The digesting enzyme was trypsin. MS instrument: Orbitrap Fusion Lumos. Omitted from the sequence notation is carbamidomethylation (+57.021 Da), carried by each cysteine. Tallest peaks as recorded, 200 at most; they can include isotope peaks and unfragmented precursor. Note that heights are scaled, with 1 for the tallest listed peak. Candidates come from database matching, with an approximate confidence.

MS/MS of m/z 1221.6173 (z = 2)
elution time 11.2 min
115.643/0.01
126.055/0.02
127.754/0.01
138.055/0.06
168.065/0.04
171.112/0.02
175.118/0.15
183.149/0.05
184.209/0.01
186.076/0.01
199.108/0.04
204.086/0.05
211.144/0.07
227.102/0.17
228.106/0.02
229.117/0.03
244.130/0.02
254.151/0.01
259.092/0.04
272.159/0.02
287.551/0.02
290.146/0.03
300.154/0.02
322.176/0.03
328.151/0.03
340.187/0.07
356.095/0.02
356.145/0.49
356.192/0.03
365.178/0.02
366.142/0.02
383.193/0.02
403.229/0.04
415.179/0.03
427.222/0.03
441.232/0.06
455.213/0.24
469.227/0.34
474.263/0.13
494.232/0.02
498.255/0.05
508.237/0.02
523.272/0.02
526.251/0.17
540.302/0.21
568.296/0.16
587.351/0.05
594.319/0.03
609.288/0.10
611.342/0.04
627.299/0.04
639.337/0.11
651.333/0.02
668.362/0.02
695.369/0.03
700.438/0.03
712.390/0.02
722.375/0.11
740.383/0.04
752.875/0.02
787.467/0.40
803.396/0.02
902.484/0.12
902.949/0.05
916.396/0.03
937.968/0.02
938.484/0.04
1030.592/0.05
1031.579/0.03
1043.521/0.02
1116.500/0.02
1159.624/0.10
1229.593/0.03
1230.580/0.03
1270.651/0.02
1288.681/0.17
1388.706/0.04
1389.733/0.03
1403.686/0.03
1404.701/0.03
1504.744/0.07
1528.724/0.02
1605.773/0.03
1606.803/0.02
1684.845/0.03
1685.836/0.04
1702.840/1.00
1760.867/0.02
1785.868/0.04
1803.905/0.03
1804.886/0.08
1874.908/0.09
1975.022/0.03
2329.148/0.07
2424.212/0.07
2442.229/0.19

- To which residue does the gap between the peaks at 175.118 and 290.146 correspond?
  Gap 115.028: aspartate (D), residue mass 115.027.

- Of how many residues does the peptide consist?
  It has 22 residues.

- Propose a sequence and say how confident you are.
  LPEEVATPTTDEEKDSLIAIDR (99%)

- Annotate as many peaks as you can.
  1702.840 (y15), 356.145 (internal PEE), 787.467 (y7), 469.227 (b4), 455.213 (internal PEEV), 540.302 (a5), 2442.229 (parent), 1288.681 (y11), 227.102 (internal PE), 526.251 (internal PEEVA), 568.296 (b5), 175.118 (y1), 474.263 (y4), 902.484 (y8), 639.337 (b6), 722.375 (b7-H2O), 1159.624 (y10), 1874.908 (y17), 340.187 (b3), 211.144 (b2), 2329.148 (y21), 1504.744 (y13), 441.232 (a4), 1030.592 (y9), 183.149 (a2), 587.351 (y5), 199.108 (internal TP), 403.229 (y3), 611.342 (a6), 938.484 (b9), 1785.868 (y16-H2O), 627.299 (internal PEEVAT), 259.092 (internal EE), 1685.836 (y15-NH3), 740.383 (b7), 1803.905 (y16), 1403.686 (y12), 290.146 (y2), 322.176 (b3-H2O), 1684.845 (y15-H2O), 1605.773 (y14), 229.117 (internal EV), 1404.701 (y12 isotope), 700.438 (y6), 415.179 (internal PTTD), 300.154 (internal EVA), 272.159 (internal VAT), 1043.521 (y19-NH3^2), 171.112 (internal VA), 752.875 (y13^2), 937.968 (y17^2), 803.396 (y14^2), 228.106 (internal PE isotope), 1270.651 (y11-H2O), 712.390 (a7), 244.130 (internal KD), 254.151 (internal VAT-H2O)